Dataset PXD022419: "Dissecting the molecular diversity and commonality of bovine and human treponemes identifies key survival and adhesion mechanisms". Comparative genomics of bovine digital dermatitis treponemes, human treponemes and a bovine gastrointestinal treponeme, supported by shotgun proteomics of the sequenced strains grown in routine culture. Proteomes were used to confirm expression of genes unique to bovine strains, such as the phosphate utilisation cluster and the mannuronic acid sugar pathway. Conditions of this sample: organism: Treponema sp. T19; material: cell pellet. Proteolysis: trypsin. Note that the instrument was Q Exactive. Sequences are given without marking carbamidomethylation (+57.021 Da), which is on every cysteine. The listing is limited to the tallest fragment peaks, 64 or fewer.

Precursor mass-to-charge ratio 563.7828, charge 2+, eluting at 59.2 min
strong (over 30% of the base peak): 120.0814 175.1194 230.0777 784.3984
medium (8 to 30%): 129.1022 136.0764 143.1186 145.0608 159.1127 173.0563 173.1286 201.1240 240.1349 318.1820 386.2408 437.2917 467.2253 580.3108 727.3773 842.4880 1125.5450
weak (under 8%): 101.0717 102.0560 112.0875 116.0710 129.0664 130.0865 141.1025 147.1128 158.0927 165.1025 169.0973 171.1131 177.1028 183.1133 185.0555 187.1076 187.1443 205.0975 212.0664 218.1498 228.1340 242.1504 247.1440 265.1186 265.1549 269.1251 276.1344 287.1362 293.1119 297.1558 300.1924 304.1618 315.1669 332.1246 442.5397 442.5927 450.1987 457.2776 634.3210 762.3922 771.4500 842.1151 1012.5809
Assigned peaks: [(175.1194, "y1+ +R"), (304.1618, "y2+ +E"), (467.2253, "y3+ +Y"), (580.3108, "y4+ +L"), (727.3773, "y5+ +F"), (784.3984, "y6+ +G"), (173.0563, "b2+ +DG"), (230.0777, "b3+ +G"), (158.0927, "y1-NH3+"), (287.1362, "y2-NH3+"), (450.1987, "y3-NH3+"), (212.0664, "b3-H2O+"), (145.0608, "a2+"), (143.1186, "internal-GI-CO"), (171.1131, "internal-GI"), (177.1028, "internal-GF-CO"), (205.0975, "internal-GF"), (228.1340, "internal-GGI"), (265.1186, "internal-YE-CO"), (293.1119, "internal-YE"), (318.1820, "internal-IGF"), (102.0560, "imm E"), (112.0875, "imm R-NH3"), (120.0814, "imm F"), (136.0764, "imm Y")]
Best candidate: DGGIGFLYER (confidence 0.99)
Mods: none | Calculated monoisotopic mass: 1125.5455 Da | Precursor error: +4.9 ppm | Intensity explained: 65% | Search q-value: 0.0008 | From protein: exo-alpha-sialidase (TPE_2363, S5ZQA8) | Location: 458-467 | Neutral mass: 1125.551 Da | Residues the ladder does not order: D1-G2